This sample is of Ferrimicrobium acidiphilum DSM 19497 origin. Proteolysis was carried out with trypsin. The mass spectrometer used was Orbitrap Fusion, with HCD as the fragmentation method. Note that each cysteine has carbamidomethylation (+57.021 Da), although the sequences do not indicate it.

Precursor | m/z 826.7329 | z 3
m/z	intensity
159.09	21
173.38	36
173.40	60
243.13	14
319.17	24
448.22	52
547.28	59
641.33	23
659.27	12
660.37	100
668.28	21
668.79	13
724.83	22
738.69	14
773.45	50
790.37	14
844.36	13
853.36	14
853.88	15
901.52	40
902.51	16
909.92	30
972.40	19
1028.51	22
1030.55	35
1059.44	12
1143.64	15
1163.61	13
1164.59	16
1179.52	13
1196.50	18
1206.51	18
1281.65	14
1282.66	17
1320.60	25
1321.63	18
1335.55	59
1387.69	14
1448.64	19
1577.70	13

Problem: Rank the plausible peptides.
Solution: SIEDHFDQSFELEQLLVESGR
Probability correct: 0.99

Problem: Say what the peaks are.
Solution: 243.13 (IE internal); 319.17 (y3); 448.22 (y4); 547.28 (y5); 659.27 (b11-H2O 2+); 660.37 (y6); 668.28 (b11 2+); 724.83 (b12 2+); 773.45 (y7); 844.36 (b7); 853.36 (b14 2+); 901.52 (y8); 909.92 (b15 2+); 972.40 (b8); 1030.55 (y9); 1059.44 (b9); 1143.64 (y10); 1206.51 (b10); 1335.55 (b11); 1448.64 (b12); 1577.70 (b13)

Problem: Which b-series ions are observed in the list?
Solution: b7, b8, b9, b10, b11, b12, b13, b14 and b15.

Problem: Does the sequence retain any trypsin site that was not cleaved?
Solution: No site was missed.

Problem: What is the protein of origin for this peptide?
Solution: UTP--glucose-1-phosphate uridylyltransferase (gtaB, A0A0D8FWZ8), residues 63 to 83.